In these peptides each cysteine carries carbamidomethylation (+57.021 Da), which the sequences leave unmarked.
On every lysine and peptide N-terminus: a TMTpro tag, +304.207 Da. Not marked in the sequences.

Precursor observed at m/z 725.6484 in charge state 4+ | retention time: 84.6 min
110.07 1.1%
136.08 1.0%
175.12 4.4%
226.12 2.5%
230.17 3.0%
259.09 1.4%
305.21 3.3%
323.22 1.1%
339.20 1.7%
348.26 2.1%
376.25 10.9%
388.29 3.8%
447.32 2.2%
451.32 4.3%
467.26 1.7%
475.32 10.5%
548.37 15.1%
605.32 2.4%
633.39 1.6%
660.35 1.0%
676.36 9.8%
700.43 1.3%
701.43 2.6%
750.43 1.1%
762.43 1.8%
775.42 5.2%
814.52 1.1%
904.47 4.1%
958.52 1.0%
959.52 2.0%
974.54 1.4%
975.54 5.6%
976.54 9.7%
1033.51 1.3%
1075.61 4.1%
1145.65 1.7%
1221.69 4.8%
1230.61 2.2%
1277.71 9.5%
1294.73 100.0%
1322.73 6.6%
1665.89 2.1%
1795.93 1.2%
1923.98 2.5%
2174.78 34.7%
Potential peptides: {"EGGGAVEEEAKEEISEVPK": "99%"}
Modifications: only the fixed ones; Calculated mass: 2898.5644 Da; Share of listed intensity explained: 17%; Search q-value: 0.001; Protein: SWI/SNF complex subunit SMARCC2 (Smarcc2, Q6PDG5); Species: Mus musculus; Residues whose order the peaks leave open: E1-G4, E9-K11, I14-V17
Annotated peaks:
305.21  cleaved tag
451.32  y(1)
548.37  y(2)
605.32  b(4)
676.36  b(5)
775.42  b(6)
904.47  b(7)
1033.51  b(8)
1665.89  b(11)
1923.98  b(13)

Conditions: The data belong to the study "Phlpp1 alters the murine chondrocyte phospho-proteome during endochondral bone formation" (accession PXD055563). Species: Mus musculus. The sample: material: chondrocytes; extract: total protein (unenriched); fraction: 11. Digested with trypsin. The experiment used Orbitrap Fusion Lumos as its mass spectrometer.